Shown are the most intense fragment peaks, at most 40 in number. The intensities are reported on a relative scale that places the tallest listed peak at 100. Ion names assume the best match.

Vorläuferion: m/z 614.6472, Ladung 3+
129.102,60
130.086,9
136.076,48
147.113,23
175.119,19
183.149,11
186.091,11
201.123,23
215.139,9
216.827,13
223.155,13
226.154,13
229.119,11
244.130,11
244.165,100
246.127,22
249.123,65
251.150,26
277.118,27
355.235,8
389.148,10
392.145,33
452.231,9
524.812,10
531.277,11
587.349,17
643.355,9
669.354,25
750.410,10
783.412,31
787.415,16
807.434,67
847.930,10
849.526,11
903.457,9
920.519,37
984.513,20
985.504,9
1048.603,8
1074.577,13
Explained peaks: 807.43: y7; 249.12: a2; 136.08: immonium Y; 920.52: y8; 392.15: b3; 783.41: y14(2+); 277.12: b2; 669.35: y12(2+); 201.12: int. IS; 175.12: y1; 587.35: y5; 229.12: int. DI; 244.13: int. DK; 524.81: y9(2+); 750.41: y6; 847.93: y15(2+); 1048.60: y9
Rank 1: FEDISSDKLGYAEIVR (confident, 99%)
Formula: C82H128N20O28
Calculated monoisotopic mass: 1840.9207 Da
Matched intensity: 51%
Cleavages seen: 10 of 15
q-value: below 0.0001
Observed mass: 1840.920 Da
Residues whose order the peaks leave open: S5-D7, A12-V15

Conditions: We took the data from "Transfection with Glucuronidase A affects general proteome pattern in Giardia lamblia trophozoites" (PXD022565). The sample comes from Giardia duodenalis assemblage B. The sample: strain: WBC6; material: trophozoites; genotype: wild type (untransfected); medium: modified TYI-S-33. The proteins underwent trypsin digestion. Instrument used: Q Exactive HF. Fragmentation used: HCD.